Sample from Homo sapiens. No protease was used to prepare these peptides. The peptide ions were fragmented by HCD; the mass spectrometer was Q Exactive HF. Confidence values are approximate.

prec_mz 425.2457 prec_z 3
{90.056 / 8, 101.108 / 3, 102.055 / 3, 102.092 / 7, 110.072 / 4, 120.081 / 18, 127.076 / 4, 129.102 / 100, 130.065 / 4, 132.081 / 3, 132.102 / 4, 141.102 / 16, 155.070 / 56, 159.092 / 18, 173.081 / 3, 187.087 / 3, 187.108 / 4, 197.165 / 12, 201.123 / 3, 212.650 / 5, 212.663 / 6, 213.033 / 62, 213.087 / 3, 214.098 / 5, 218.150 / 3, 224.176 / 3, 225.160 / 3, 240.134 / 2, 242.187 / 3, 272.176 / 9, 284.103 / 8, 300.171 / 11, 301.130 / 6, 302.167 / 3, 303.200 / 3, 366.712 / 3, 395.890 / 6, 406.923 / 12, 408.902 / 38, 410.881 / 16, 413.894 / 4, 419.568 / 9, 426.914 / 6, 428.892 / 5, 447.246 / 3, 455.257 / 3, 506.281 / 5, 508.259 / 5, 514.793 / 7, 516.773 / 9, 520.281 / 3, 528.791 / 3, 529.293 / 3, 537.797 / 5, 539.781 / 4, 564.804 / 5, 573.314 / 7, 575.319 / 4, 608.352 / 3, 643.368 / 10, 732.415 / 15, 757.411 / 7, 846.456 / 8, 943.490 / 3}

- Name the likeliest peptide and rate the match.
  KLWNPRNFKA (confidence 0.99)

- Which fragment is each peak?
  90.056 is y(1) | 218.150 is y(2) | 240.134 is y(4)++ | 732.415 is y(6) | 366.712 is y(6)++ | 846.456 is y(7) | 516.773 is y(8)++ | 573.314 is y(9)++ | 242.187 is b(2) | 455.257 is b(7)++ | 528.791 is b(8)++ | 201.123 is y(2)-NH3 | 508.259 is y(8)-NH3++ | 564.804 is y(9)-NH3++ | 224.176 is b(2)-H2O | 225.160 is b(2)-NH3 | 520.281 is b(8)-NH3++ | 101.108 is a(1) | 419.568 is parent-NH3+++ | 643.368 is internal-PRNFK | 120.081 is Imm-F | 159.092 is Imm-W | 529.293 is b(8)++ isotope

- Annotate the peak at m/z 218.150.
  m/z 218.150 is labelled y(2), which refers to the last 2 residues (KA), charge 1+.